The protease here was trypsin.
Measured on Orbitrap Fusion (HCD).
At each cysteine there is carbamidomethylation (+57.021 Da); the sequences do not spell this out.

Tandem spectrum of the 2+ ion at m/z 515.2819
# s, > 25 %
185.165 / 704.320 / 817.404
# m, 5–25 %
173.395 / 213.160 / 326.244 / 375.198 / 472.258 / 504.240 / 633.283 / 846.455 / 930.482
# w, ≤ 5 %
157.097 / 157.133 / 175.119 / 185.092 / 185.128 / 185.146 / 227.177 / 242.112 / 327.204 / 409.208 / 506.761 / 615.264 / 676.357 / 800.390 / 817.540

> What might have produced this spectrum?
VILAEEAER, 0.99

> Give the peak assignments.
- y1, 175.12
- y3, 375.20
- y4, 504.24
- y5, 633.28
- y6, 704.32
- y7, 817.40
- y7²⁺, 409.21
- y8, 930.48
- b2, 213.16
- b3, 326.24
- a2, 185.17
- internal-LA-CO, 157.13
- internal-LA, 185.13
- internal-IL, 227.18

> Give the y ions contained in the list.
y1, y3, y4, y5, y6, y7 and y8.